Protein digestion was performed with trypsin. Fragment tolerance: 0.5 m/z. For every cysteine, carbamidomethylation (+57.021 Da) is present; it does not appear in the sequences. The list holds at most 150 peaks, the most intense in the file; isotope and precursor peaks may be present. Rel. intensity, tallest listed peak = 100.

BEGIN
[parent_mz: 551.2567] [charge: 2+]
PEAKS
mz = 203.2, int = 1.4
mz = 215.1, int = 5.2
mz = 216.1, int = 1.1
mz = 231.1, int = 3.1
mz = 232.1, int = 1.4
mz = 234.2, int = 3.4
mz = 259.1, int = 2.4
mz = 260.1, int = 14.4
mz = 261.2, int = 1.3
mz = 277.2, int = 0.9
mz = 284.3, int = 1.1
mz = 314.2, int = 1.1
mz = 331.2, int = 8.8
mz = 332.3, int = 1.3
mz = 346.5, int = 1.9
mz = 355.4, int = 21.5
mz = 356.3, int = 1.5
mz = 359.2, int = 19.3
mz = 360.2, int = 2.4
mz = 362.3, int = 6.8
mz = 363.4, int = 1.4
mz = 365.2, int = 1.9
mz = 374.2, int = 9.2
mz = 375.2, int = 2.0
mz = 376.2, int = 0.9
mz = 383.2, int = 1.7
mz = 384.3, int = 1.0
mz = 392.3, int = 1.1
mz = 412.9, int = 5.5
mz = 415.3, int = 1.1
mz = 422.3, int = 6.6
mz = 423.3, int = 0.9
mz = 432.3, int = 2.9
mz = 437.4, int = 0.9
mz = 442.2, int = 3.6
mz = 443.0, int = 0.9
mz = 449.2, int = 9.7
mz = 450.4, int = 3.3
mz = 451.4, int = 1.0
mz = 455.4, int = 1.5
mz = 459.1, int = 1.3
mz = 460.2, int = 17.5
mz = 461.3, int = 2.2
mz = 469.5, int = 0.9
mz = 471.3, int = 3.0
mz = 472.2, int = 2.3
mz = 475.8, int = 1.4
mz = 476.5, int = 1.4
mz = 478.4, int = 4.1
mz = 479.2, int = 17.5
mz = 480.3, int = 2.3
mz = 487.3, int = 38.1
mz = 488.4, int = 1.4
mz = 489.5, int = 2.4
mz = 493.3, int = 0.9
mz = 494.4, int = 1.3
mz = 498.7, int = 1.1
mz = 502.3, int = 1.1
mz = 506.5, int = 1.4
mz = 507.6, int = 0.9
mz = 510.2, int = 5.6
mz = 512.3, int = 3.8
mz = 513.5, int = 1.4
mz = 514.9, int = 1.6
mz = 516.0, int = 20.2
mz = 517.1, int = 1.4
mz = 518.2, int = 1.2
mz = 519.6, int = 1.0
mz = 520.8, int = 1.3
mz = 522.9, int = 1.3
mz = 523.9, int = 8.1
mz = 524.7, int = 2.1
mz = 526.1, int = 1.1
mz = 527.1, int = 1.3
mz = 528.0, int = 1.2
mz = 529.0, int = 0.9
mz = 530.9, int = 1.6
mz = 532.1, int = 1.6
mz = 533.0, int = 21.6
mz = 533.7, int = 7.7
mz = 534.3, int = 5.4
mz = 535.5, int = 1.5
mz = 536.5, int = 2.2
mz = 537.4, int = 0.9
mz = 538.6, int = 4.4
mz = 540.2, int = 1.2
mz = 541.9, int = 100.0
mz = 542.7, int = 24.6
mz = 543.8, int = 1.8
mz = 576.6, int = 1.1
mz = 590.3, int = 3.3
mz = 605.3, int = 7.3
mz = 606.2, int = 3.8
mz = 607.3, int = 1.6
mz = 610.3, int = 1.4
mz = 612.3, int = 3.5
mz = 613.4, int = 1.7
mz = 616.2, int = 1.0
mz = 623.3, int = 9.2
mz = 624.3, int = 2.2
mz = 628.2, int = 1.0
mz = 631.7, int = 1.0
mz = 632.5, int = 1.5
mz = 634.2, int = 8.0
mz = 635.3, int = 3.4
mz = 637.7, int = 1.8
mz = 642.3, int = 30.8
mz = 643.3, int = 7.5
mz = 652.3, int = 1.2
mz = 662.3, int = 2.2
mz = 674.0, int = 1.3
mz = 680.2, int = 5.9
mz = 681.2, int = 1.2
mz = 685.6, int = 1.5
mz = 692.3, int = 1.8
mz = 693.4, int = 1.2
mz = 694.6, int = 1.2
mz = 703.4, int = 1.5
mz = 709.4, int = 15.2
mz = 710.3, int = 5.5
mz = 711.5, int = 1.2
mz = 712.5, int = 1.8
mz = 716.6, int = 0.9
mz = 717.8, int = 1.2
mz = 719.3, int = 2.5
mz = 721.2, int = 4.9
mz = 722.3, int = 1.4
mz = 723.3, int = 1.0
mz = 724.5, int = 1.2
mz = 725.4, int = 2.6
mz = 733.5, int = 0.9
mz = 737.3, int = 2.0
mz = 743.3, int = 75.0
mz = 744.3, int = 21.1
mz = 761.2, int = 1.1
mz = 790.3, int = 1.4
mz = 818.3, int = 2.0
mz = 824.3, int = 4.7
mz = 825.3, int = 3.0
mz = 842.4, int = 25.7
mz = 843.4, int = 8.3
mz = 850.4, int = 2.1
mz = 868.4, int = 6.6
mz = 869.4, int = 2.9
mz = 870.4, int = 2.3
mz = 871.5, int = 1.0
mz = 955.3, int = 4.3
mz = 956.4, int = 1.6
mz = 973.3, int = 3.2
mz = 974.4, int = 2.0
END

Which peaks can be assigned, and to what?
234.2 = y2 +SK, 422.3 = y4 +GM, 479.2 = y5 +G, 642.3 = y6 +Y, 743.3 = y7 +T, 842.4 = y8 +V, 973.3 = y9 +M, 487.3 = y9++, 260.1 = b3 +GAM, 359.2 = b4 +V, 460.2 = b5 +T, 623.3 = b6 +Y, 680.2 = b7 +G, 868.4 = b9 +GM, 955.3 = b10 +S, 725.4 = y7-H2O, 824.3 = y8-H2O, 442.2 = b5-H2O, 605.3 = b6-H2O, 662.3 = b7-H2O, 719.3 = b8-H2O, 850.4 = b9-H2O, 331.2 = a4, 709.4 = a8, 541.9 = p-H2O++, 360.2 = b4 13C, 423.3 = y4 13C, 443.0 = b5-H2O 13C, 480.3 = y5 13C, 606.2 = b6-H2O 13C, 643.3 = y6 13C, 681.2 = b7 13C, 744.3 = y7 13C, 843.4 = y8 13C, 869.4 = b9 13C, 956.4 = b10 13C, 974.4 = y9 13C

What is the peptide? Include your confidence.
GAMVTYGGMSK
Posterior probability: 99%

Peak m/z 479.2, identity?
m/z 479.2 = y5; the last 5 residues (GGMSK), charge 1+.